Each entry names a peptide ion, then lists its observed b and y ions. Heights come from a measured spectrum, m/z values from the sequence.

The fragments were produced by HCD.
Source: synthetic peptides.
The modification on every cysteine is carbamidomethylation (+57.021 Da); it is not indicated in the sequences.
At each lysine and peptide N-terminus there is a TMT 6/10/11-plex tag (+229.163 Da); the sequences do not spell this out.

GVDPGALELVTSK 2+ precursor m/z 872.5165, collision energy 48
	287.192 (0.45) b1
	376.276 (0.12) y1
	386.260 (0.22) b2
	463.308 (0.13) y2
	501.287 (1.00) b3
	564.355 (0.13) y3
	598.340 (0.02) b4
	655.361 (0.13) b5
	663.424 (0.04) y4
	726.398 (0.15) b6
	776.508 (0.03) y5
	839.482 (0.06) b7
	905.551 (0.02) y6
	968.525 (0.08) b8
	1081.609 (0.02) b9
	1243.746 (0.01) y10

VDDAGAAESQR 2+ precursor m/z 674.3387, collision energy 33
	175.119 (0.50) y1
	329.239 (0.23) b1
	390.210 (0.46) y3
	444.266 (0.56) b2
	559.292 (1.00) b3
	630.330 (0.19) b4
	687.351 (0.10) b5
	718.348 (0.12) y7
	758.388 (0.31) b6
	789.385 (0.98) y8
	829.425 (0.21) b7
	904.412 (0.50) y9
	958.468 (0.55) b8
	1019.439 (0.33) y10
	1045.500 (0.13) b9
	1173.558 (0.13) b10

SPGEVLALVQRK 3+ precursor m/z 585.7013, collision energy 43
	266.692 (0.03) y2^2
	317.202 (0.66) b1
	330.721 (0.02) y3^2
	376.276 (0.56) y1
	380.256 (0.03) y4^2
	436.798 (0.03) y5^2
	471.276 (0.17) b3
	472.316 (0.10) y6^2
	528.858 (0.06) y7^2
	532.377 (0.04) y2
	578.392 (0.10) y8^2
	600.319 (1.00) b4
	642.914 (0.03) y9^2
	660.435 (0.08) y3
	690.414 (0.02) b11^2
	699.387 (0.97) b5
	719.951 (0.47) y11^2
	759.504 (0.12) y4
	812.472 (0.34) b6
	872.588 (0.14) y5
	883.509 (0.37) b7
	943.625 (0.28) y6
	996.593 (0.10) b8
	1056.709 (0.26) y7
	1095.661 (0.02) b9
	1155.777 (0.11) y8
	1223.720 (0.03) b10
	1341.842 (0.10) y10
	1438.894 (0.05) y11

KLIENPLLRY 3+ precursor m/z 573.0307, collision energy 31
	182.081 (0.03) y1
	294.218 (0.12) b1^2
	331.205 (0.03) y5^2
	338.182 (0.02) y2
	350.760 (0.23) b2^2
	407.302 (0.35) b3^2
	451.266 (0.03) y3
	471.823 (0.34) b4^2
	528.845 (1.00) b5^2
	564.350 (0.03) y4
	577.371 (0.19) b6^2
	587.428 (0.02) b1
	633.913 (0.51) b7^2
	661.403 (0.23) y5
	690.455 (0.21) b8^2
	775.446 (0.23) y6
	813.596 (0.02) b3
	904.489 (0.25) y7
	942.639 (0.02) b4
	1017.573 (0.09) y8
	1056.682 (0.04) b5
	1130.657 (0.09) y9

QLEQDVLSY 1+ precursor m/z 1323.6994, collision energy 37
	358.229 (0.68) b1
	471.313 (0.28) b2
	600.355 (0.35) b3
	728.414 (0.13) b4
	843.441 (1.00) b5
	942.509 (0.11) b6
	1055.593 (0.04) b7

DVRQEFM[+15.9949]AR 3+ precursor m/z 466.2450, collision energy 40
	175.119 (0.37) y1
	246.156 (0.14) y2
	300.687 (0.18) b3^2
	345.197 (1.00) b1
	364.716 (0.08) b4^2
	393.191 (0.01) y3
	429.238 (0.42) b5^2
	444.266 (0.19) b2
	502.772 (0.17) b6^2
	526.769 (0.04) y8^2
	540.260 (0.03) y4
	576.289 (0.02) b7^2
	600.367 (0.07) b3
	857.468 (0.02) b5